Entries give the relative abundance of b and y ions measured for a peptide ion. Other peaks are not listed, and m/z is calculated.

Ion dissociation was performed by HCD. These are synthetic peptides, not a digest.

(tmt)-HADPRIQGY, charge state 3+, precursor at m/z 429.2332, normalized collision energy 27
182.081; 20 = y_1
184.118; 8 = b_1++
219.637; 5 = b_2++
239.103; 13 = y_2
277.150; 58 = b_3++
367.229; 21 = b_1
403.727; 8 = b_5++
438.266; 5 = b_2
460.269; 3 = b_6++
524.298; 15 = b_7++
552.809; 28 = b_8++
553.293; 100 = b_3
636.346; 2 = y_5
733.399; 37 = y_6

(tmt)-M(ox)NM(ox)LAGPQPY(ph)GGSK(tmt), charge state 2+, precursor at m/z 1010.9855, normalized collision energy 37
376.276; 36 = y_1
377.206; 14 = b_1
463.308; 15 = y_2
491.249; 10 = b_2
520.329; 18 = y_3
571.776; 3 = y_8++
577.351; 36 = y_4
600.287; 1 = y_9++
638.284; 7 = b_3
822.405; 8 = b_5
879.427; 4 = b_6
917.433; 100 = y_6
1104.538; 4 = b_8
1142.544; 20 = y_8
1199.566; 31 = y_9
1270.603; 14 = y_10
1383.687; 4 = y_11

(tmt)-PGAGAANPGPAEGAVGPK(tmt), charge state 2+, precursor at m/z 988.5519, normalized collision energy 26
376.276; 4 = y_1
384.244; 4 = b_2
455.282; 17 = b_3
473.328; 23 = y_2
512.303; 7 = b_4
530.350; 75 = y_3
583.340; 17 = b_5
604.845; 5 = y_11++
629.418; 17 = y_4
654.377; 33 = b_6
757.477; 22 = y_6
768.420; 100 = b_7
865.473; 6 = b_8
886.520; 6 = y_7
922.494; 14 = b_9
1054.609; 11 = y_9
1090.584; 6 = b_11
1111.631; 6 = y_10
1208.684; 54 = y_11
1219.627; 17 = b_12
1322.727; 10 = y_12
1393.764; 6 = y_13
1446.754; 16 = b_15
1503.775; 5 = b_16
1521.822; 5 = y_15

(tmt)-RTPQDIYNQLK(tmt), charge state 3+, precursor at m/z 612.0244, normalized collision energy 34
193.639; 1 = b_1++
244.163; 2 = b_2++
356.719; 2 = b_4++
366.234; 2 = y_4++
376.276; 28 = y_1
386.271; 2 = b_1
414.232; 100 = b_5++
470.774; 13 = b_6++
487.319; 1 = b_2
489.360; 22 = y_2
552.306; 14 = b_7++
609.327; 16 = b_8++
617.418; 12 = y_3
673.357; 14 = b_9++
674.377; 3 = y_9++
729.899; 3 = b_10++
731.461; 13 = y_4
827.457; 7 = b_5
894.525; 7 = y_5
940.541; 3 = b_6
1007.609; 7 = y_6
1103.605; 1 = b_7
1217.648; 1 = b_8

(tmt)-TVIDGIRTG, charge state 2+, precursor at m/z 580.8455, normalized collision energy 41
177.087; 4 = y_2
331.218; 22 = b_1
333.188; 4 = y_3
430.286; 29 = b_2
446.272; 3 = y_4
492.806; 4 = b_7++
503.294; 100 = y_5
543.370; 19 = b_3
618.321; 31 = y_6
658.397; 32 = b_4
715.419; 29 = b_5
731.405; 7 = y_7
828.503; 4 = b_6
830.473; 6 = y_8